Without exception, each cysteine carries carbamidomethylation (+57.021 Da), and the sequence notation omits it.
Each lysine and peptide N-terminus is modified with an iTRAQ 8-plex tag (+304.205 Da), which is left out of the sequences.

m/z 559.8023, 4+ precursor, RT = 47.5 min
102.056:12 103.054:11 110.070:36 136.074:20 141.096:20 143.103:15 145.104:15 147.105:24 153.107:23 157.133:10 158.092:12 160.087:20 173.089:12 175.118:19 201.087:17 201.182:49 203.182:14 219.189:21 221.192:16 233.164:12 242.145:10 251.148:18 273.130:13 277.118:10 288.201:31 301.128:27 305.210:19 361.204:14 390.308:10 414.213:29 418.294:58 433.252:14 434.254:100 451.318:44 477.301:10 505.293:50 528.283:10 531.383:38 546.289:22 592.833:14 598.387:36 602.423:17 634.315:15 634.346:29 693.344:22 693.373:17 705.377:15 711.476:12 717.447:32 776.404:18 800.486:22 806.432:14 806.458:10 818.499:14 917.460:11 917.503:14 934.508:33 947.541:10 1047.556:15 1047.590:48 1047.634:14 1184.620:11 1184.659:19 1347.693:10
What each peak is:
mz,ion
175.118,y1 +R
288.201,y2 +L
546.289,y4 +EE
693.344,y5 +F
806.432,y6 +L
934.508,y7 +Q
1047.590,y8 +L
1184.659,y9 +H
592.833,y9++
1347.693,y10 +Y
434.254,b1 +E
505.293,b2 +A
634.346,b3 +E
705.377,b4 +A
776.404,b5 +A
158.092,y1-NH3
528.283,y4-H2O
917.460,y7-NH3
477.301,a2
414.213,internal IYH
102.056,imm E
110.070,imm H
136.074,imm Y
Interpretation: EAEAAIYHLQLFEELR
Confidence: firm, 99%
Modifications: only the fixed ones
Monoisotopic mass: 2235.1842 Da
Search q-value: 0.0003
Protein match: Pyruvate kinase PKM (Pkm, P52480)
Species: Mus musculus
Observed mass: 2235.180 Da
Stretches of unproven order: none

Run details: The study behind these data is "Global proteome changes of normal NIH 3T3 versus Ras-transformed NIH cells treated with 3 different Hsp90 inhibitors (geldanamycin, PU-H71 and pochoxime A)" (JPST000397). The analysed material came from Mus musculus. Sample details: material: cultured fibroblast cells; time: 24 h treatment; medium: DMEM with 10% fetal bovine serum; mixed in run: normal NIH-3T3 and Ras-transformed NIH-3T3 cells treated with vehicle (DMSO), geldanamycin, PU-H71 or pochoxime A. Proteolysis was carried out with trypsin. Recorded on TripleTOF 5600.